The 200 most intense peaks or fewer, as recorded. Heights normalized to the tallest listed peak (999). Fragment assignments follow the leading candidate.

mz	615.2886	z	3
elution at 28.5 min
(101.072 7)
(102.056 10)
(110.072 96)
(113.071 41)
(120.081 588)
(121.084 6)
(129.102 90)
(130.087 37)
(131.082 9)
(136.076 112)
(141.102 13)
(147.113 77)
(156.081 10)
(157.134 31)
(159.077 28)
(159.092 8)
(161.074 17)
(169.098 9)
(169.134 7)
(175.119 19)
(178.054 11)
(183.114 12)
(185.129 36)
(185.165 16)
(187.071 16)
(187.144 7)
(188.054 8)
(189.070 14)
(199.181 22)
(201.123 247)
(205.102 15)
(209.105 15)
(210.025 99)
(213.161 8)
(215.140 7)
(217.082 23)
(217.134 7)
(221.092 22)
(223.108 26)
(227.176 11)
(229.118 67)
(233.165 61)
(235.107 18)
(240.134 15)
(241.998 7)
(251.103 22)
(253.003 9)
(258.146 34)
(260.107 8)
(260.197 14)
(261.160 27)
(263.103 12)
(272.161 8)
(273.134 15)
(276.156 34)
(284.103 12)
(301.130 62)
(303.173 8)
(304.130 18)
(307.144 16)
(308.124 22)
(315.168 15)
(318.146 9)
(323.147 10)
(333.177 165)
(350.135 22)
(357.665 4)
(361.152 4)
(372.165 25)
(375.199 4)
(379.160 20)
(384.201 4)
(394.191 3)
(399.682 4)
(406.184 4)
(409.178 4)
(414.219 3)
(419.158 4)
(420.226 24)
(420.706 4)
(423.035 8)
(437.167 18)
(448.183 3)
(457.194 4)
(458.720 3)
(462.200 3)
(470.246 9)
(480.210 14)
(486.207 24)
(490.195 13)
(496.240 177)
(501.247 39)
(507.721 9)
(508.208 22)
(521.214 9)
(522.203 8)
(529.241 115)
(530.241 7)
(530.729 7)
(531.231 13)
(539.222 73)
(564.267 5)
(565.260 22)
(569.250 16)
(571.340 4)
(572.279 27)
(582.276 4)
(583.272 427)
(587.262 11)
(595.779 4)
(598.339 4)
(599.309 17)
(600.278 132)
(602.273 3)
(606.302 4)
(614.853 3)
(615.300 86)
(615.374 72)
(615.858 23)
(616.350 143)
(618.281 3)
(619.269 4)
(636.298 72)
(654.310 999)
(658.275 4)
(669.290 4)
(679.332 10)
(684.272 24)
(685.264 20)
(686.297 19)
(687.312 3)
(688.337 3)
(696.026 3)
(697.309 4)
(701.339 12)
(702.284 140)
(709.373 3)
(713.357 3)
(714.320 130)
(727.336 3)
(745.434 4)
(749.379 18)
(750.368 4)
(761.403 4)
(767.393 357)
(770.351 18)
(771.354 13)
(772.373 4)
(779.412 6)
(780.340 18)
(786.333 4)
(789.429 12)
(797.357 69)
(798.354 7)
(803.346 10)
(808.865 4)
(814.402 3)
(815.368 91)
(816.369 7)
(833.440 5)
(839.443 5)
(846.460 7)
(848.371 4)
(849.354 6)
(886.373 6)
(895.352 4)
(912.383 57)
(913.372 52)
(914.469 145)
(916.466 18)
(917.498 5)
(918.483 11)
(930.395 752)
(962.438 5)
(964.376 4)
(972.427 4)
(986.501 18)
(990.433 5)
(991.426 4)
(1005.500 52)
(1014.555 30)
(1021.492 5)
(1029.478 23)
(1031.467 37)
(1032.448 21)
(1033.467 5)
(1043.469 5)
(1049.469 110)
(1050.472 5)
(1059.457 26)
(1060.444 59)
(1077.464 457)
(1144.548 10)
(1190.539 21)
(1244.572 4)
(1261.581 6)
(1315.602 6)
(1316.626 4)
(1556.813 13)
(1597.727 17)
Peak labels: 147.113 y1 +K, 276.156 y2 +E, 333.177 y3 +G, 496.240 y4 +Y, 583.272 y5 +S, 654.310 y6 +A, 767.393 y7 +L, 384.201 y7^2+, 914.469 y8 +F, 1244.572 y11 +NTD, 229.118 b2 +DL, 529.241 b4 +YH, 600.278 b5 +A, 714.320 b6 +N, 357.665 b6^2+, 815.368 b7 +T, 930.395 b8 +D, 1077.464 b9 +F, 1190.539 b10 +L, 595.779 b10^2+, 1261.581 b11 +A, 129.102 y1-H2O, 130.087 y1-NH3, 258.146 y2-H2O, 315.168 y3-H2O, 565.260 y5-H2O, 636.298 y6-H2O, 749.379 y7-H2O, 750.368 y7-NH3, 375.199 y7-H2O^2+, 1597.727 y14-H2O, 797.357 b7-H2O, 912.383 b8-H2O, 913.372 b8-NH3, 1059.457 b9-H2O, 1060.444 b9-NH3, 587.262 b10-NH3^2+, 201.123 a2, 501.247 a4, 572.279 a5, 1049.469 a9, 131.082 int. AS-CO, 157.134 int. LA-CO, 159.077 int. AS, 185.129 int. LA, 187.071 int. GE, 209.105 int. HA, 217.082 int. TD, 221.092 int. YG, 223.108 int. SY-CO, 233.165 int. FL-CO, 235.107 int. DF-CO, 251.103 int. SY, 261.160 int. FL, 263.103 int. DF, 272.161 int. LAS, 273.134 int. YH-CO, 301.130 int. YH, 308.124 int. SYG, 323.147 int. HAN, 350.135 int. YGE, 372.165 int. YHA, 379.160 int. ASYG, 437.167 int. SYGE, 486.207 int. YHAN, 102.056 immonium E, 110.072 immonium H, 120.081 immonium F, 136.076 immonium Y, 121.084 immonium F isotope, 530.241 b4 isotope, 798.354 b7-H2O isotope, 816.369 b7 isotope, 1050.472 a9 isotope
Peptide matches: {"DLYHANTDFLASYGEK": "99%"}
Chemical formula: C83H118N20O28
Calculated monoisotopic mass: 1842.8424 Da
Mass error: +0.8 ppm
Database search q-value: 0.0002
Organism: Acanthamoeba castellanii

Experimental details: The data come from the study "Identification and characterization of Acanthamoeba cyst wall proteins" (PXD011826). Sample from Acanthamoeba castellanii str. Neff. The sample: strain: Neff; material: purified mature cyst walls. Digestion was done with trypsin.